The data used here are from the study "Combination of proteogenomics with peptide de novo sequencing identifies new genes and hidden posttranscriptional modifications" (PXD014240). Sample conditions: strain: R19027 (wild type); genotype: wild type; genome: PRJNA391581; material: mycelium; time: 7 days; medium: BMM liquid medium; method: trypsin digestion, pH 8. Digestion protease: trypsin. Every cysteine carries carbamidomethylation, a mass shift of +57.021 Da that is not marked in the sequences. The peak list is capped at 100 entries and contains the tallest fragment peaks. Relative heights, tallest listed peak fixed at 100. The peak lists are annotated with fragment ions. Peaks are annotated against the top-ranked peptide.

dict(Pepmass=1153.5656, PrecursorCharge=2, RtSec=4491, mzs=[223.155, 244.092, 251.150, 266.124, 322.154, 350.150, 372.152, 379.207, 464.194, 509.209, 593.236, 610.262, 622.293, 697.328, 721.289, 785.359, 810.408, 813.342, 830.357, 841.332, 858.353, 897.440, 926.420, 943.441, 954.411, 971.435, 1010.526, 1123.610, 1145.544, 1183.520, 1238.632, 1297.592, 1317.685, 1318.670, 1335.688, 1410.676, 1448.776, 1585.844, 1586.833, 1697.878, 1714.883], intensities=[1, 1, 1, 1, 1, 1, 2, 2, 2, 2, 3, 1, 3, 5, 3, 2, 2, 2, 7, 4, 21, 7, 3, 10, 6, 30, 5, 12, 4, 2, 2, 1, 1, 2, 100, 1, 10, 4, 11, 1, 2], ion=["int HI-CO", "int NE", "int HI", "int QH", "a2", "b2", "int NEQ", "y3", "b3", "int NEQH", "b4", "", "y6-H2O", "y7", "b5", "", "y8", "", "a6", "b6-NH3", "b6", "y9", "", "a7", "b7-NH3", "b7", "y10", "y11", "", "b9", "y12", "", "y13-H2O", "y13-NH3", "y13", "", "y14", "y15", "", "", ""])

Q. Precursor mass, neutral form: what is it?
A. 2305.117 Da, calculated as (m/z − 1.00728) × 2.

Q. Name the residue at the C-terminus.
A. Arginine [R].

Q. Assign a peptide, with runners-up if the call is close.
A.
1. WYNEQHIPDILSLGSSSGFR (very strong)

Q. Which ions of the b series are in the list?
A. b2, b3, b4, b5, b6, b7 and b9.

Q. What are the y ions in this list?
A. y3, y7, y8, y9, y10, y11, y12, y13, y14 and y15.

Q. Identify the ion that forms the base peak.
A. m/z 1335.688 = y13; the last 13 residues (PDILSLGSSSGFR), charge 1+.